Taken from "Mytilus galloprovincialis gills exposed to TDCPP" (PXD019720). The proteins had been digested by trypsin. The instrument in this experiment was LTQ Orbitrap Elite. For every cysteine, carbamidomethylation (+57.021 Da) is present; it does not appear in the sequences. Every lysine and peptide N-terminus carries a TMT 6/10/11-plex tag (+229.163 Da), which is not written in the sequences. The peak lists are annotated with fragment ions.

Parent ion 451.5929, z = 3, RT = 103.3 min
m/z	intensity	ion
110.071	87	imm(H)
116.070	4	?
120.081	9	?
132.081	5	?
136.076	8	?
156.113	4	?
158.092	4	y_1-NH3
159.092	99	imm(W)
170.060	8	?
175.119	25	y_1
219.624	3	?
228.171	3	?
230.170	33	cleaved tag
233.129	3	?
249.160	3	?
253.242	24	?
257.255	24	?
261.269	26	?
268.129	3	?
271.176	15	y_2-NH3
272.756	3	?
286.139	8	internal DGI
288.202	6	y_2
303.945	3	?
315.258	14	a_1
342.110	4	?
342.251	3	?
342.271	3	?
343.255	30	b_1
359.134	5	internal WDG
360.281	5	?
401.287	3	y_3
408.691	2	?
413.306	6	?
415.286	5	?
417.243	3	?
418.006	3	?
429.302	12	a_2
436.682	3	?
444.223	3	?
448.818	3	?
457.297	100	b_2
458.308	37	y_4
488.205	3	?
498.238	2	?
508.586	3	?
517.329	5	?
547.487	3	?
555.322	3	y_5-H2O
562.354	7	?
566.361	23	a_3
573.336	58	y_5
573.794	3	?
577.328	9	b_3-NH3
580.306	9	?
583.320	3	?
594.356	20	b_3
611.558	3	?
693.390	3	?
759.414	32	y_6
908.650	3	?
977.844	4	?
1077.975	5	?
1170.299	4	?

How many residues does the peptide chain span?
9 residues long.

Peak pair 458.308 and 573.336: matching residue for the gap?
They sit 115.028 apart, and that matches aspartate (D) (residue mass 115.027).

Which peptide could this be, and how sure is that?
INHWDGIIR 99%